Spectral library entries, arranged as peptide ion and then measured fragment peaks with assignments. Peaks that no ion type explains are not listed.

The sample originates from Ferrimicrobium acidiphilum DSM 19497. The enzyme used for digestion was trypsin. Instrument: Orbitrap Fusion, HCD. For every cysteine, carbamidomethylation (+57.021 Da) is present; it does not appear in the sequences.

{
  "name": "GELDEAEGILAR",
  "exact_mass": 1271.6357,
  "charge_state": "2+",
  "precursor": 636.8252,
  "msms": [[159.076,1235,"a2"],[175.119,839,"y1"],[187.071,3764,"b2"],[229.119,1030,"int(LD)"],[245.077,524,"int(DE)"],[246.156,1021,"y2"],[300.156,1191,"b3"],[316.115,499,"int(DEA)"],[358.162,693,"int(ELD)"],[359.241,2447,"y3"],[397.173,303,"b4-H2O"],[415.184,1023,"b4"],[429.199,360,"int(LDEA)"],[472.324,609,"y4"],[526.216,529,"b5-H2O"],[529.347,4992,"y5"],[543.796,918,"y10^2"],[544.227,594,"b5"],[597.255,355,"b6-H2O"],[615.265,695,"b6"],[627.823,1064,"parent-H2O^2"],[658.391,5507,"y6"],[729.428,7123,"y7"],[744.308,388,"b7"],[840.456,467,"y8-H2O"],[858.470,5483,"y8"],[955.485,653,"y9-H2O"],[973.497,9999,"y9"],[1086.580,2937,"y10"]]
}
How sure: 99%

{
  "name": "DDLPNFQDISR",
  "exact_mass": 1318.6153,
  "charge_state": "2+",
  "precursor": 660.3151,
  "msms": [[175.118,253,"y1"],[201.123,470,"int(IS)"],[203.067,212,"a2"],[212.102,646,"int(PN)"],[231.061,1263,"b2"],[262.148,314,"y2"],[316.151,232,"a3"],[344.145,373,"b3"],[375.234,522,"y3"],[440.219,236,"y7^2"],[480.233,1086,"y8-NH3^2"],[488.746,9076,"y8^2"],[490.262,776,"y4"],[545.288,857,"y9^2"],[618.322,1101,"y5"],[765.391,1250,"y6"],[879.430,1670,"y7"],[959.460,648,"y8-NH3"],[976.485,9999,"y8"]]
}
How sure: 99%

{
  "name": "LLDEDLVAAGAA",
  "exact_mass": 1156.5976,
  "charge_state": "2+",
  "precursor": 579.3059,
  "msms": [[129.066,5468,"int(AG)"],[161.092,6191,"y2"],[199.181,4602,"a2"],[200.103,7646,"y3-H2O"],[218.114,4912,"y3"],[227.175,2339,"b2"],[271.141,4668,"y4-H2O"],[289.152,3054,"y4"],[360.188,3701,"y5"],[473.190,3352,"int(LDED)"],[568.261,1582,"b5-H2O"],[586.274,4589,"b5"],[699.363,4370,"b6"],[780.413,1737,"b7-H2O"],[798.427,7533,"b7"],[869.468,9999,"b8"],[997.525,7421,"b10"]]
}
How sure: 99%

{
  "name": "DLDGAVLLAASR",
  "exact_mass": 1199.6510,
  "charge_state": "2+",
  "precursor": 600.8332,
  "msms": [[201.124,6811,"a2"],[229.119,2507,"b2"],[333.188,1582,"y3"],[344.144,973,"b3"],[404.227,3767,"y4"],[444.211,1488,"a5"],[472.208,2624,"b5"],[517.312,3833,"y5"],[571.270,1770,"b6"],[630.397,9999,"y6"],[684.357,1810,"b7"],[729.463,9457,"y7"],[800.503,2164,"y8"],[857.525,6127,"y9"],[972.553,9247,"y10"]]
}
How sure: 99%